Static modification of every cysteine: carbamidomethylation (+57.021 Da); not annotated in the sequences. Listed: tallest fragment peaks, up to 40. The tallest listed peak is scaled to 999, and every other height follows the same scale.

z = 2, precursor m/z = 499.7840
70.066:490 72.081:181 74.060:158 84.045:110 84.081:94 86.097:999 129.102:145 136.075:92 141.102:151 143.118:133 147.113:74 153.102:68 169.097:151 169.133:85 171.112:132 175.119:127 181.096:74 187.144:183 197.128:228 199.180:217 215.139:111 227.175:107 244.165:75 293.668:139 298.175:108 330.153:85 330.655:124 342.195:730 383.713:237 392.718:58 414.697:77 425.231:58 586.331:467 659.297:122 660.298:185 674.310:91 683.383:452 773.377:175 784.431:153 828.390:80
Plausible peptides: {"LTTPPVNTR": "very high, 98%"}
PTMs: none | Share of listed intensity explained: 64% | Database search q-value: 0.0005 | Species: Homo sapiens | Neutral mass: 997.553 Da
Assignments: 70.066 Imm-P, 72.081 Imm-V, 74.060 Imm-T, 86.097 Imm-L/I, 175.119 y1, 187.144 a2, 197.128 b2-H2O, 215.139 b2, 293.668 y5++, 298.175 b3-H2O, 342.195 y6++, 383.713 y7-H2O++, 392.718 y7++, 586.331 y5, 683.383 y6, 784.431 y7

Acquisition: Source organism: Homo sapiens. Sample details: strain: M9-ENL1; material: cell lysate; extract: neutravidin pull-down with biotinylated micheliolide probe. Proteolysis: trypsin. Note that the data were acquired on Q Exactive Plus with HCD fragmentation.